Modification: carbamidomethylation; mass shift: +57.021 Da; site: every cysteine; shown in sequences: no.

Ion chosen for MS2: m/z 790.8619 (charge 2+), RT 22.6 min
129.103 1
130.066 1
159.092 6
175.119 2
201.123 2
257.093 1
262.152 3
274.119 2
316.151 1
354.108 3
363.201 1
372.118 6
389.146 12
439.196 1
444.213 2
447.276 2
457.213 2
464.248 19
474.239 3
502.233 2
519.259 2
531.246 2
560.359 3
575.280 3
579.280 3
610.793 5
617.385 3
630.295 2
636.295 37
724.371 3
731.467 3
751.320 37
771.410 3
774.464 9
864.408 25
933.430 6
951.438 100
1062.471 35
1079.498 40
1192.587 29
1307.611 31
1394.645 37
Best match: WSDLQSIDGDTSTR
Posterior probability: 0.99
Modified residues: none | Formula: C65H101N19O27 | Theoretical neutral mass: 1579.7114 Da | Matched intensity: 89% | Bonds covered: 12 of 13 | From protein: Radial spoke head protein 9 homolog (PPAR00522_LOCUS14047, A0A7S0V3D7) | Measured neutral mass: 1579.709 Da
Assignments: 159.09 (immonium W) | 175.12 (y1) | 201.12 (SI internal) | 274.12 (b2) | 316.15 (SDL internal) | 363.20 (y3) | 389.15 (b3) | 444.21 (SDLQ internal) | 464.25 (y4) | 474.24 (a4) | 502.23 (b4) | 531.25 (y10-H2O(2+)) | 579.28 (y5) | 630.30 (b5) | 636.30 (y6) | 751.32 (y7) | 864.41 (y8) | 933.43 (y9-H2O) | 951.44 (y9) | 1062.47 (y10-NH3) | 1079.50 (y10) | 1192.59 (y11) | 1307.61 (y12) | 1394.65 (y13)

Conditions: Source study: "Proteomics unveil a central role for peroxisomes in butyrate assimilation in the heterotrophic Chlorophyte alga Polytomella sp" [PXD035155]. The sample was taken from Polytomella sp. SAG 198.80. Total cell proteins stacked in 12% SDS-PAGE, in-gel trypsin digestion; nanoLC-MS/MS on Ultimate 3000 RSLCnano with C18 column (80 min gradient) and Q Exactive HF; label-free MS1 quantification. Sample details: strain: SAG 198.80; material: cells; medium: HBP medium with butyrate (1 gC/L); time: exponential growth phase. The peptides come from proteins digested with trypsin. The measurements were made on Q Exactive HF.